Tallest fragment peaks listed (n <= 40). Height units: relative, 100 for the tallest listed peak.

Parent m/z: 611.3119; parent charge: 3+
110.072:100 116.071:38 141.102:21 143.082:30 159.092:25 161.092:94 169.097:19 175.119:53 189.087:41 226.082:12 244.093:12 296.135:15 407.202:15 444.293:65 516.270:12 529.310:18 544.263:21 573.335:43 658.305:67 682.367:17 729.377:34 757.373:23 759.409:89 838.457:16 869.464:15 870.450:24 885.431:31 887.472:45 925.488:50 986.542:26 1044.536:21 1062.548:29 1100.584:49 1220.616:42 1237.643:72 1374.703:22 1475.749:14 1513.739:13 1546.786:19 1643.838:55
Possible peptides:
* TSPATHHNVQWEGLVR	99%
Calculated mass: 1830.9125 Da
Precursor error: +0.7 ppm
Share of listed intensity explained: 77%
Cleavages seen: 12 of 15
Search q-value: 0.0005
Measured neutral mass: 1830.914 Da
Fragment ions:
| m/z | ion |
|---|---|
| 110.072 | H immonium |
| 141.102 | int(PA-CO) |
| 159.092 | W immonium |
| 161.092 | a2 |
| 169.097 | int(PA) |
| 175.119 | y1 |
| 189.087 | b2 |
| 407.202 | int(PATH) |
| 444.293 | y4 |
| 516.270 | y13³⁺ |
| 544.263 | int(PATHH) |
| 573.335 | y5 |
| 658.305 | int(PATHHN) |
| 729.377 | y12-H2O²⁺ |
| 759.409 | y6 |
| 869.464 | y7-H2O |
| 870.450 | y7-NH3 |
| 887.472 | y7 |
| 986.542 | y8 |
| 1100.584 | y9 |
| 1220.616 | y10-NH3 |
| 1237.643 | y10 |
| 1374.703 | y11 |
| 1475.749 | y12 |
| 1546.786 | y13 |
| 1643.838 | y14 |

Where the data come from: Species listed for the study: Spodoptera frugiperda and Trichoplusia ni. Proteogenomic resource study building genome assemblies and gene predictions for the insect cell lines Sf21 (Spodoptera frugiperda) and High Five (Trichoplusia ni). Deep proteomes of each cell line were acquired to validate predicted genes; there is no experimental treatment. Sample conditions: strain: Sf21; material: cells; extract: tryptic peptides, high pH reversed-phase prefractionated; method: MaxQuant Andromeda peak list, HCD FTMS. Proteolytic enzyme: trypsin. The software merged each recognised isotope cluster into one peak at charge 1.